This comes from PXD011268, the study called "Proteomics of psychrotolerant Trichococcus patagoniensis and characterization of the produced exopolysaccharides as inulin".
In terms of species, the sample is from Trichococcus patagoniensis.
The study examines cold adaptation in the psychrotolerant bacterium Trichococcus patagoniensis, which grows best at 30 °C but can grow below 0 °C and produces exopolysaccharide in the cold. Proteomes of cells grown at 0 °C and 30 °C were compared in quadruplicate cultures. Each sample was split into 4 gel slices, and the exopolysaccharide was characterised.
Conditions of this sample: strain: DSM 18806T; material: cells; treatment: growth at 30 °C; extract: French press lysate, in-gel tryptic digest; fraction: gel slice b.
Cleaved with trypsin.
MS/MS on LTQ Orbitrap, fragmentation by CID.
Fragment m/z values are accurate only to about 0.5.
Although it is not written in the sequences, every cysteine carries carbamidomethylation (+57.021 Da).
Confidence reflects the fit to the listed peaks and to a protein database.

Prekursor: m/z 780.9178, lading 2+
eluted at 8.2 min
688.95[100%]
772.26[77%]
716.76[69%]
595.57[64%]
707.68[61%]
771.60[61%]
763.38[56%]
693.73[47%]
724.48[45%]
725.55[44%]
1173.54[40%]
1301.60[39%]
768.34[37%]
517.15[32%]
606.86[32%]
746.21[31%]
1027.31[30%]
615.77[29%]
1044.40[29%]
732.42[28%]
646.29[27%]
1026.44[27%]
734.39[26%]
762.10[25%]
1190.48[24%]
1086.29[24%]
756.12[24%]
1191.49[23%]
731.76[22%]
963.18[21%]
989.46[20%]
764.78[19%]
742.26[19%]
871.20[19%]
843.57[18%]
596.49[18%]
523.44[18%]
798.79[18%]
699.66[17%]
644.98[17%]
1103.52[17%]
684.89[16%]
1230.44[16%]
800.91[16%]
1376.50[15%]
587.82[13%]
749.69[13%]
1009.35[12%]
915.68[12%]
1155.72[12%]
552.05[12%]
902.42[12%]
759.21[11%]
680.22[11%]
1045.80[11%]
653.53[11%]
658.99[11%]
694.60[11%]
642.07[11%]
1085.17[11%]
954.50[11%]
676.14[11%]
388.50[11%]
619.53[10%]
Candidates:
- LAADSNSKKEEQIK (prob. 99%)
PTMs: none
Calculated mass: 1559.8155 Da
Precursor error: +3.6 ppm
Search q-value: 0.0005
From protein: ATPase subunit of ABC transporter with duplicated ATPase domains (C8U37_1239, A0A2T5IBQ4)
Residues: 250-263
Taxon: Trichococcus patagoniensis
Peak assignments: 688.95: y12++, 772.26: precursor-H2O++, 724.48: y13++, 1173.54: b11, 1301.60: b12, 517.15: y4, 1044.40: b10, 646.29: y5, 1026.44: b10-H2O, 1190.48: y10, 989.46: y8, 1103.52: y9, 1376.50: y12, 902.42: y7, 653.53: y11++